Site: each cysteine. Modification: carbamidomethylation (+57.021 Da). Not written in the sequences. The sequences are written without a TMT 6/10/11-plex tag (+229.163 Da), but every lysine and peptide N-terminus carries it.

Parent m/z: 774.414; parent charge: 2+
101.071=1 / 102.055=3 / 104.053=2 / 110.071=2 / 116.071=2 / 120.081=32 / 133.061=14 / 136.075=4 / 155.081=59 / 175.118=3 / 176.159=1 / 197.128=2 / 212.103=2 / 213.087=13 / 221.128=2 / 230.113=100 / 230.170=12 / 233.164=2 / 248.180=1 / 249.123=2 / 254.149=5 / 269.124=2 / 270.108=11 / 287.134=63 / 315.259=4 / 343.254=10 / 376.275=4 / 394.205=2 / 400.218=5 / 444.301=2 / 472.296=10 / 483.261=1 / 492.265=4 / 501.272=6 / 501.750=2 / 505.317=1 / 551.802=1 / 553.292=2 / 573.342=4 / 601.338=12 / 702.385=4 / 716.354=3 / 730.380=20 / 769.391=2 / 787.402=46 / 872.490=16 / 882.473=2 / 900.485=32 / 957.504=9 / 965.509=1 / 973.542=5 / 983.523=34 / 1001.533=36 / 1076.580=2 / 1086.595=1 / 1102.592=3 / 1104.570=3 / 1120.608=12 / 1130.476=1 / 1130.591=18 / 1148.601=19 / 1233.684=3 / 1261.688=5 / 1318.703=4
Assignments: 133.061 (y1 +N), 230.113 (y2 +P), 287.134 (y3 +G), 400.218 (y4 +I), 343.254 (b1 +L), 472.296 (b2 +E), 601.338 (b3 +E), 730.380 (b4 +E), 787.402 (b5 +G), 900.485 (b6 +I), 1001.533 (b7 +T), 1148.601 (b8 +F), 1261.688 (b9 +I), 1318.703 (b10 +G), 212.103 (y2-H2O), 213.087 (y2-NH3), 269.124 (y3-H2O), 270.108 (y3-NH3), 769.391 (b5-H2O), 882.473 (b6-H2O), 983.523 (b7-H2O), 1130.591 (b8-H2O), 315.259 (a1), 444.301 (a2), 573.342 (a3), 702.385 (a4), 872.490 (a6), 973.542 (a7), 1120.608 (a8), 1233.684 (a9), 155.081 (int(GP)), 221.128 (int(TF-CO)), 249.123 (int(TF)), 102.055 (immonium E), 120.081 (immonium F), 230.170 (whole tag)
Ranked matches:
#1 LEEEGITFIGPN (prob. 99%)
Bond coverage: 11 of 11
Organism: Nematostella vectensis
Precursor neutral mass: 1546.813 Da

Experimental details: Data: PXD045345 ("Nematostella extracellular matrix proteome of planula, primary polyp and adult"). The sample was prepared from Nematostella vectensis. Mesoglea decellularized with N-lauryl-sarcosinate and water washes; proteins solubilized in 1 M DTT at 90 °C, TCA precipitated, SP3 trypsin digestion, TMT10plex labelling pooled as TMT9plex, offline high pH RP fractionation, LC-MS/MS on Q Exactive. Experimental condition: material: decellularized mesoglea (extracellular matrix). Proteins were subjected to digestion with trypsin. The peptides were measured on Q Exactive.